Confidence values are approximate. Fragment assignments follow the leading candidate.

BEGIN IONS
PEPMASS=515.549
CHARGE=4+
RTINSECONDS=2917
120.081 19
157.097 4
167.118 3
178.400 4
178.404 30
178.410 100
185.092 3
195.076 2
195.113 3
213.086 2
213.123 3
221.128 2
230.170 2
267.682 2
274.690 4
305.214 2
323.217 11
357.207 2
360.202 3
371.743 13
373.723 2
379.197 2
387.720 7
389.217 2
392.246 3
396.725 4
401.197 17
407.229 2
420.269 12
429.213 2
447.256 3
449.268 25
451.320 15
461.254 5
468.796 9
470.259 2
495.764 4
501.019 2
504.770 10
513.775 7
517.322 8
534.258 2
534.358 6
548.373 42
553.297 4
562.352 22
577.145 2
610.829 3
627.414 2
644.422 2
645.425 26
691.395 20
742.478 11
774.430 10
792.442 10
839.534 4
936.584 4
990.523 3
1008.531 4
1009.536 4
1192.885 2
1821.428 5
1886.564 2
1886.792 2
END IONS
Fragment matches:
* 120.08 = imm. F
* 157.10 = int SP-CO
* 167.12 = int PP-CO
* 185.09 = int SP
* 195.11 = int PP
* 274.69 = y2²⁺
* 305.21 = cleaved tag
* 323.22 = y3²⁺
* 371.74 = y4²⁺
* 379.20 = int SPPP
* 389.22 = int PPPP
* 392.25 = b1
* 420.27 = y5²⁺
* 429.21 = int FSPP
* 449.27 = b2
* 451.32 = y1
* 468.80 = y6²⁺
* 517.32 = y7²⁺
* 534.36 = a3
* 548.37 = y2
* 562.35 = b3
* 627.41 = y3-H2O
* 645.43 = y3
* 691.40 = b4
* 742.48 = y4
* 774.43 = b5-H2O
* 792.44 = b5
* 839.53 = y5
* 936.58 = y6
* 1008.53 = b7-H2O
* 1009.54 = b7-H2O+i
Best candidate: [TMTpro]-SGIETFSPPPPPPK[TMTpro]
Match confidence: confident, 99%
Formula: C84[13C]14H153N17[15N]4O26; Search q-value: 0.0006; Source protein: Inactive tyrosine-protein kinase PRAG1 (PRAG1, Q86YV5); Residues whose order the peaks leave open: F6-S7

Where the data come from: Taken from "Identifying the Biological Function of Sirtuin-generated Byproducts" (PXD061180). The origin of the sample is Homo sapiens. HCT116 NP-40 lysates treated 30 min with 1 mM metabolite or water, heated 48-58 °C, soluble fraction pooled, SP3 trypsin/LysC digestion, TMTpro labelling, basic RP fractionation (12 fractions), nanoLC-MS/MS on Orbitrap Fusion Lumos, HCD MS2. Conditions of this sample: strain: HCT116; material: cell lysate; extract: soluble fraction after 48-58 °C heat gradient; multiplexed treatments: water control, O-acetyl-ADP-ribose, ADP-ribose, nicotinamide, NAD, AMP (1 mM each). Protein cleavage by trypsin. Recorded with HCD fragmentation (instrument: Orbitrap Fusion Lumos).